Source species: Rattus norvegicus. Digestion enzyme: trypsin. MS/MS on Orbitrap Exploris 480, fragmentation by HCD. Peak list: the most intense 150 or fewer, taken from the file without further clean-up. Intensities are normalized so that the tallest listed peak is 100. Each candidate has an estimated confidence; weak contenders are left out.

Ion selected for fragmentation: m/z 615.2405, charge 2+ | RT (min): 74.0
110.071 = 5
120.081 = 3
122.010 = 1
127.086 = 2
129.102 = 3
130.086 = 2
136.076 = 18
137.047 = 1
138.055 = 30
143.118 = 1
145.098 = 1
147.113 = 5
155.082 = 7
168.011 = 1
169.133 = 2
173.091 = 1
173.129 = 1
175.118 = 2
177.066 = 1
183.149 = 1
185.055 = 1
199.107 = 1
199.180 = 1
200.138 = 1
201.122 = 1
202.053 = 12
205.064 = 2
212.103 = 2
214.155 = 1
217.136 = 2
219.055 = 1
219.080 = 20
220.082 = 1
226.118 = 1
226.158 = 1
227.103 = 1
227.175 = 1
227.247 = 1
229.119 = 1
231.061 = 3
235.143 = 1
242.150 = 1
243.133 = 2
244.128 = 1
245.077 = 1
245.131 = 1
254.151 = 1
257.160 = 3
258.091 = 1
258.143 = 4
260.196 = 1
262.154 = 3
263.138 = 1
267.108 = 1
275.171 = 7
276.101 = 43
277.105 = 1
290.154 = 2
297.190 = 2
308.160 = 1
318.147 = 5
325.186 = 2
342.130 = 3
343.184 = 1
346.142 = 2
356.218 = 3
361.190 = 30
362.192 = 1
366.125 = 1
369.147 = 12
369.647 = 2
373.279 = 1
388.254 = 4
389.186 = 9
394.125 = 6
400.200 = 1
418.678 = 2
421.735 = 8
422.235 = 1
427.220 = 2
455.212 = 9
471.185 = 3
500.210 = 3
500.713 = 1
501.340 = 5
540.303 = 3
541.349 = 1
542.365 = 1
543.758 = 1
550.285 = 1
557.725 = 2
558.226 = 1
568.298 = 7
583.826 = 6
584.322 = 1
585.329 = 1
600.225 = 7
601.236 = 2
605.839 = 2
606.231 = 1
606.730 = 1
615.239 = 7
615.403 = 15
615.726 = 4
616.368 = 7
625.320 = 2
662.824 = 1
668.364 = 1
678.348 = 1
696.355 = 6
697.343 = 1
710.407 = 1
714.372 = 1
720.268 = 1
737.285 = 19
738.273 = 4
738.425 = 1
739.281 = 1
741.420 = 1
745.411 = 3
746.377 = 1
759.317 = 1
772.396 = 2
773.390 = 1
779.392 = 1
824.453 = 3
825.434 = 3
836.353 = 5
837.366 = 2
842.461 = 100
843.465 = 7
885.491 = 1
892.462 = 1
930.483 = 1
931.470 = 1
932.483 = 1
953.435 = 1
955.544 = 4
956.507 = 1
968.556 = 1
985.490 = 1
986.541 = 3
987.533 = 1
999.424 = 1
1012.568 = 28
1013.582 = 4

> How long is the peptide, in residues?
It contains 9 residues.

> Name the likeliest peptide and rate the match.
DDYVHEFC(mmts)R, very high

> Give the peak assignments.
imm. H = 110.07; imm. F = 120.08; imm. Y = 136.08; y1 = 175.12; b2 = 231.06; a3 = 366.13; y5++ = 369.15; y5++ 13C = 369.65; b3 = 394.13; y6++ = 418.68; y3 = 471.19; y7++ = 500.21; y7++ 13C = 500.71; y8++ = 557.73; y8++ 13C = 558.23; y4 = 600.23; precursor-H2O++ = 606.23; precursor-H2O++ 13C = 606.73; precursor++ = 615.24; y5 = 737.29; y6 = 836.35; y7 = 999.42
Probable co-eluting peptide: AM(ox)GLPEDLIQK, charge 2, m/z 615.82; its peaks: y1 = 147.11; b2 = 219.08; y2 = 275.17; b3 = 276.10; y3 = 388.25; b4 = 389.19; y4 = 501.34; y5 = 616.37; y6 = 745.41; y7 = 842.46; y8 = 955.54; y9 = 1012.57